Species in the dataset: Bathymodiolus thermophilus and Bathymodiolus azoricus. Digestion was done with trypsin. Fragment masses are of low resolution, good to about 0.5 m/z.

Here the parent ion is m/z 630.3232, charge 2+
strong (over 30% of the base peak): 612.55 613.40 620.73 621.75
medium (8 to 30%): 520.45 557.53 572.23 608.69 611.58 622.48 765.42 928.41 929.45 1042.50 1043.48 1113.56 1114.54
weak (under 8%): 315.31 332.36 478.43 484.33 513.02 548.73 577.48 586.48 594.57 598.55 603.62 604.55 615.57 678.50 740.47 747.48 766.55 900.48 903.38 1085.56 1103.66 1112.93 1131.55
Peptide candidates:
* RVTYTGSYNAK (very strong, 99%)
Formula: C55H86N16O18
Precursor mass error: +1.0 ppm
Matched intensity: 57%
Backbone bonds with an ion: 8 of 10
Precursor neutral mass: 1258.632 Da
Stretches of unproven order: V2-T3, T5-G6
Fragment annotation:
parent-H2O++ 621.75
b10++ 557.53
b10 1113.56
b8 928.41
b9 1042.50
b7 765.42
b10 M+1 1114.54
b9 M+1 1043.48
b8 M+1 929.45
b4 520.45
b6 678.50
y7 740.47
b7 M+1 766.55
b7-H2O 747.48
y10 1103.66
a8 900.48
y3-NH3 315.31
y3 332.36
y4-NH3 478.43
y8 903.38